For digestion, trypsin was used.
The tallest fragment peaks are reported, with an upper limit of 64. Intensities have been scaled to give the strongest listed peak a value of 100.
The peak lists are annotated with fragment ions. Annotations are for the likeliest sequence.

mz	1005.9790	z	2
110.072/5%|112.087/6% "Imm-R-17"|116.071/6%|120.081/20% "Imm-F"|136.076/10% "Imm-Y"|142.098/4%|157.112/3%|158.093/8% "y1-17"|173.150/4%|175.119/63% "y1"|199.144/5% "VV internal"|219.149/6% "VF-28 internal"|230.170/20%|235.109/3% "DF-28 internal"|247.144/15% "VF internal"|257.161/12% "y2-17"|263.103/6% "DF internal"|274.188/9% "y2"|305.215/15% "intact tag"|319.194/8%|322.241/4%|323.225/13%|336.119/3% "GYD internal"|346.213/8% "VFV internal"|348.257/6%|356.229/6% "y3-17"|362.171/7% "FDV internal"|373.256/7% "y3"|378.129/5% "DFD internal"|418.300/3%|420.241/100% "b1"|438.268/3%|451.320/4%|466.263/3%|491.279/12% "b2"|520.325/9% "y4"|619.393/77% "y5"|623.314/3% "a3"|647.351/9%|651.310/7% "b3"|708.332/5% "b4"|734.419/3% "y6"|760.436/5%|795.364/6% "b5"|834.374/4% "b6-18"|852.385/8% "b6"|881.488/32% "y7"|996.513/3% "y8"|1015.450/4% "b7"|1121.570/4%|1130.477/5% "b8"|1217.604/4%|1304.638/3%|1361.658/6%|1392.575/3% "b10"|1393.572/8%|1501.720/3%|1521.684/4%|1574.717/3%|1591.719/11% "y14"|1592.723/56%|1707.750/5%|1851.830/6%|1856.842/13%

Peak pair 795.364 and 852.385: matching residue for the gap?
The spacing comes out at 57.021. That corresponds to glycine (G), residue mass 57.021.

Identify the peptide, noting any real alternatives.
[TMTpro]-N[Deamidated]AC[Carbamidomethyl]GSGYDFDVFVVR [very high]